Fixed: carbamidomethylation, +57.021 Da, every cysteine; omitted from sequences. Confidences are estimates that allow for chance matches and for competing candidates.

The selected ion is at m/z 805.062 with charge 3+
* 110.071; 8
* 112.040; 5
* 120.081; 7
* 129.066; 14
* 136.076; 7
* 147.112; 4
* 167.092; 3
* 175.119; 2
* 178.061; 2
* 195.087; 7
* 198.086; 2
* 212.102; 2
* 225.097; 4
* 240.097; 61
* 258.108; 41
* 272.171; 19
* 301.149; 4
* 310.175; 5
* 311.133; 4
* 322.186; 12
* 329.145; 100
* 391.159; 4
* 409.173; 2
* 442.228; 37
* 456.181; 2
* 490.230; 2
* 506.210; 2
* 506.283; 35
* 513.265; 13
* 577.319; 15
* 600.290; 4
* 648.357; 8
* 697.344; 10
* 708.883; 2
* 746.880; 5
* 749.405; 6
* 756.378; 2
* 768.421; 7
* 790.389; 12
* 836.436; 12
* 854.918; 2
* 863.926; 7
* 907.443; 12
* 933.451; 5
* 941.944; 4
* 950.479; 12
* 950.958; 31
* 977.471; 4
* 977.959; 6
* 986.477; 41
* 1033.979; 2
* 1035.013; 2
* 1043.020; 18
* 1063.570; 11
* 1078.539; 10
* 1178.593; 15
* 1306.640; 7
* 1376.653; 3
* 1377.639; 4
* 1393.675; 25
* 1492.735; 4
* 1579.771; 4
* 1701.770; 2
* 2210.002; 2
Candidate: [+42.0106]-SQALASSFSVSQDLNSTAAPHPR
How sure: almost certain
Could also be: n/a
Modified residues: acetylation on the N-terminus
Calculated monoisotopic mass: 2412.1670 Da
Neutral mass: 2412.164 Da
Order not shown by the fragments: S1-Q2, P20-H21
What each peak is: imm H at 110.07; imm F at 120.08; y1 at 175.12; b2-18 at 240.10; b2 at 258.11; y2 at 272.17; a3 at 301.15; b3-18 at 311.13; b3 at 329.15; internal SSFS at 409.17; b4 at 442.23; y4 at 506.28; b5 at 513.27; y5 at 577.32; y6 at 648.36; y13^2+ at 697.34; y14^2+ at 746.88; y7 at 749.41; y15^2+ at 790.39; y8 at 836.44; y16-18^2+ at 854.92; y16^2+ at 863.93; y17^2+ at 907.44; y9-17 at 933.45; y9 at 950.48; y18^2+ at 950.96; y19-18^2+ at 977.47; y19-17^2+ at 977.96; y19^2+ at 986.48; y20^2+ at 1043.02; y10 at 1063.57; y21^2+ at 1078.54; y11 at 1178.59; y12 at 1306.64; y13-17 at 1376.65; y13 at 1393.68; y14 at 1492.74; y15 at 1579.77

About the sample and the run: Sampled organism(s): Homo sapiens. Which fragmentation method? HCD.